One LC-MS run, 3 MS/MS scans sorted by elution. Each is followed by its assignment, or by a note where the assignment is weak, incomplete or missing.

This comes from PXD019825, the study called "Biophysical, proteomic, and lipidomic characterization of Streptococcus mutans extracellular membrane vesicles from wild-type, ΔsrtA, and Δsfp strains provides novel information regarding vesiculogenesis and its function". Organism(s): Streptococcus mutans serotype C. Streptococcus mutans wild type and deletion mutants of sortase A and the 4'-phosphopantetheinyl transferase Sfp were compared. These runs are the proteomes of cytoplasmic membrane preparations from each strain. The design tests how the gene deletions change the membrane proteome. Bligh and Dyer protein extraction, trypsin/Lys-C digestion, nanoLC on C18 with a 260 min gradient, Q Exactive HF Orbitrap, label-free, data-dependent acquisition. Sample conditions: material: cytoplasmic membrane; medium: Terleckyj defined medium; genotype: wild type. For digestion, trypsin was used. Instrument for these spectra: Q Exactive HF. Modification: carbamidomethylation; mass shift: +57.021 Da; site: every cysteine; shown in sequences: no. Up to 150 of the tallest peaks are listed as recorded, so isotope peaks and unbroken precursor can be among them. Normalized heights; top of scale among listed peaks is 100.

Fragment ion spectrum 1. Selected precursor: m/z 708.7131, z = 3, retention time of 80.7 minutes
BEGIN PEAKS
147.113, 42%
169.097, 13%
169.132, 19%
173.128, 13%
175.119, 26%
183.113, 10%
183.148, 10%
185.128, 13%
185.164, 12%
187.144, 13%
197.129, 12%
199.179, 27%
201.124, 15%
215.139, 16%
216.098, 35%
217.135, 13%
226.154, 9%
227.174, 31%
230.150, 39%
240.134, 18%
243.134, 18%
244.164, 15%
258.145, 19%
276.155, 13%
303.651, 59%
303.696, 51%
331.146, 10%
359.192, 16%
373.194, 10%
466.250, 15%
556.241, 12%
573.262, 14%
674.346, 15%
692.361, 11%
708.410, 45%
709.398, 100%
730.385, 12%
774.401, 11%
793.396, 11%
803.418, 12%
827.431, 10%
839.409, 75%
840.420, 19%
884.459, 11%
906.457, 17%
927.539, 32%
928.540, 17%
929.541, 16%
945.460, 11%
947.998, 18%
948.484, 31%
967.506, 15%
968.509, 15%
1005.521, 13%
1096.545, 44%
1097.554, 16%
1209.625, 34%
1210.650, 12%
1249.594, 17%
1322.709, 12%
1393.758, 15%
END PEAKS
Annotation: 147.113: y1, 276.155: y2, 839.409: y7, 967.506: y8, 1096.545: y9, 1209.625: y10, 1322.709: y11, 1393.758: y12, 947.998: y16 2+, 230.150: b2, 359.192: b3, 258.145: y2-H2O, 331.146: int. MQA, 968.509: y8 13C, 1097.554: y9 13C
Top hit: TKELMQALIEKGEYTLEK - confident

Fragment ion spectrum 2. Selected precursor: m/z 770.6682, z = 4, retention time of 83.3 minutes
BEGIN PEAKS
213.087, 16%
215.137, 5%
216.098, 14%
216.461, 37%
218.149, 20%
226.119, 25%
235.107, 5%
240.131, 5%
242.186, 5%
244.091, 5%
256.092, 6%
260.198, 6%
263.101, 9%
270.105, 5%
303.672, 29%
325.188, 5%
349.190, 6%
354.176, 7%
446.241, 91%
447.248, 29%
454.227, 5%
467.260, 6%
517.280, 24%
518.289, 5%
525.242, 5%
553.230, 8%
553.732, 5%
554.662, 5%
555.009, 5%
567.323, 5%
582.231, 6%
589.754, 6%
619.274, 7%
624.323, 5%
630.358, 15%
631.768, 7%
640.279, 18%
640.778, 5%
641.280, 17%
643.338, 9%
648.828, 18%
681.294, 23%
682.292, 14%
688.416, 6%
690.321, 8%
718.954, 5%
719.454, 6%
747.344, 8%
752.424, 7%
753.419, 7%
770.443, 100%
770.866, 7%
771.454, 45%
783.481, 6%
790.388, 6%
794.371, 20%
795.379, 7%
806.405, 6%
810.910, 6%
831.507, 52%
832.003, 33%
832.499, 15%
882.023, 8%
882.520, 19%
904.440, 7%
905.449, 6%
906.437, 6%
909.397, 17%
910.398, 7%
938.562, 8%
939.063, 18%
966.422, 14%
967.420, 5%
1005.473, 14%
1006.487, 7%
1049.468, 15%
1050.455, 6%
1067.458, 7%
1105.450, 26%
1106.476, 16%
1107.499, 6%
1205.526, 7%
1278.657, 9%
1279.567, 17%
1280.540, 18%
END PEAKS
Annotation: 260.198: y2, 718.954: y13 2+, 831.507: y15 2+, 554.662: y15 3+, 882.023: y16 2+, 938.562: y17 2+, 619.274: b5, 747.344: b6, 1105.450: b9, 553.230: b9 2+, 242.186: y2-H2O, 553.732: b9 2+ 13C, 719.454: y13 2+ 13C, 832.003: y15 2+ 13C, 832.499: y15 2+ 13C2
Top hit: ERM(ox)SVQDNEVLTPQQIINIRPVTAAIK - fairly confident

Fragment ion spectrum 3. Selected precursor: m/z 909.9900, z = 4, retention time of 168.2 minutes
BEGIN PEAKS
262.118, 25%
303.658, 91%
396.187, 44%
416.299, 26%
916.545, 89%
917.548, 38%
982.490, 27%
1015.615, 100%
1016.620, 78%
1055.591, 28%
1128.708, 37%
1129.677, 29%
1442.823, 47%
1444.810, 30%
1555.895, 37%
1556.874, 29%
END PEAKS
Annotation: 416.299: y3, 916.545: y8, 1015.615: y9, 1128.708: y10, 1442.823: y13, 1555.895: y14, 1055.591: y19 2+, 396.187: b4-H2O, 262.118: int. FN, 917.548: y8 13C, 1016.620: y9 13C
Top hit: ENLGMVFQSFNLFNNLNVLENAIVAQTTVLKR - tentative